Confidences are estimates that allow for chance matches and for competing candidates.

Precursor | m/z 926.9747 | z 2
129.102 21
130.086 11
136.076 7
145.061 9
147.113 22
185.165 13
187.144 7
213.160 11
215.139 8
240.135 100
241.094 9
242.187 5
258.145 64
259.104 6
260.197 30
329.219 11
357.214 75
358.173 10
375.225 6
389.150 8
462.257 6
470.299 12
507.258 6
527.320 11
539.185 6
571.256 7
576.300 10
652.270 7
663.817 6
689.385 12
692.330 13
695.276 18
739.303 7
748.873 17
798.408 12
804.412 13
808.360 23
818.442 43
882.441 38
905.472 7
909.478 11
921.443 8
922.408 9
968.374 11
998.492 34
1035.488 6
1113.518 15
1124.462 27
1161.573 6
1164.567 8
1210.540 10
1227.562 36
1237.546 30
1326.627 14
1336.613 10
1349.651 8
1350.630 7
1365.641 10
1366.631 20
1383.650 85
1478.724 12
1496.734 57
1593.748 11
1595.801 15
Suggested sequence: not identified
Neutral mass: 1851.935 Da

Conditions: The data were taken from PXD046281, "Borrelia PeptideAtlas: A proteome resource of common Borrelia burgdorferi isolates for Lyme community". Material from Borreliella burgdorferi was analysed. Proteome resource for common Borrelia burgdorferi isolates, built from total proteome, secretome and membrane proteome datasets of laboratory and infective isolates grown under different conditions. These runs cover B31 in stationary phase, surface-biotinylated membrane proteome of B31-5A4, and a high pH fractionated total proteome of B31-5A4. Sample conditions: run type: fraction series; strain: B31-5A4; extract: total proteome, high pH reversed-phase fractionation; fraction: fraction 10.